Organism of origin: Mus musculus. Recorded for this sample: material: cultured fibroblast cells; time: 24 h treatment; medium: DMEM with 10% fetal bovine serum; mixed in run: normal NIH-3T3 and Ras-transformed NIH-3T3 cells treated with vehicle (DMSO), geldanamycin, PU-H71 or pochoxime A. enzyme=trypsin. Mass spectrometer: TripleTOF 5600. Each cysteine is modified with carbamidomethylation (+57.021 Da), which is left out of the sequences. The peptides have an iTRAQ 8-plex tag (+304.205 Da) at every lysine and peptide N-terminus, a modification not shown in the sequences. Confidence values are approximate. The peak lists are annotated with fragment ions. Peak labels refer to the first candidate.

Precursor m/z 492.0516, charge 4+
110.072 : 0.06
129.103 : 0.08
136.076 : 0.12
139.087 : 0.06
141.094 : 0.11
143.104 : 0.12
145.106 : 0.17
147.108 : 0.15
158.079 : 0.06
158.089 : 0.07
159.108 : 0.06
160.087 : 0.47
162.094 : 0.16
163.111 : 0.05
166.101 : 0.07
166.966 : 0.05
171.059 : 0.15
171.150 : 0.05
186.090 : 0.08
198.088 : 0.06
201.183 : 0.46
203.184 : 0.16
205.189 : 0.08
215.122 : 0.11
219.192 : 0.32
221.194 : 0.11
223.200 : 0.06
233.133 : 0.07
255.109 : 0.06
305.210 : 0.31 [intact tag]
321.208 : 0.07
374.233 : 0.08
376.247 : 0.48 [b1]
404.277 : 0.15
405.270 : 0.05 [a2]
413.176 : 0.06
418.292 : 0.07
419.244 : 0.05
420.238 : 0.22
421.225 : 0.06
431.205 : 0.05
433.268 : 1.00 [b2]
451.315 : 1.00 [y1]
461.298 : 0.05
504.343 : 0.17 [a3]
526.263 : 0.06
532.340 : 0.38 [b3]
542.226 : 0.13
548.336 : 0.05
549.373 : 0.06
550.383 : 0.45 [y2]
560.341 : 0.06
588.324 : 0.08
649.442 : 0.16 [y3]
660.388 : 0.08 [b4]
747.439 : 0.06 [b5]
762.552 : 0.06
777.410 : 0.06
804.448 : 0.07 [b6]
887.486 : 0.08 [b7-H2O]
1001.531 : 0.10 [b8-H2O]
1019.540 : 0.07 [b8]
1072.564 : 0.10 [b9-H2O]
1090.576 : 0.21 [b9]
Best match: AGVQSGTNALLVVK
Confidence: 99%
Elemental formula: C73[13C]14H153N23[15N]2O25
Monoisotopic mass: 1964.1880 Da
Backbone bonds with an ion: 11 of 13
Protein: RNA polymerase II-associated factor 1 homolog (Paf1, Q8K2T8)
Protein positions: 339-352
Taxon: Mus musculus
Measured neutral mass: 1964.177 Da
Order taken from the database: T7-N8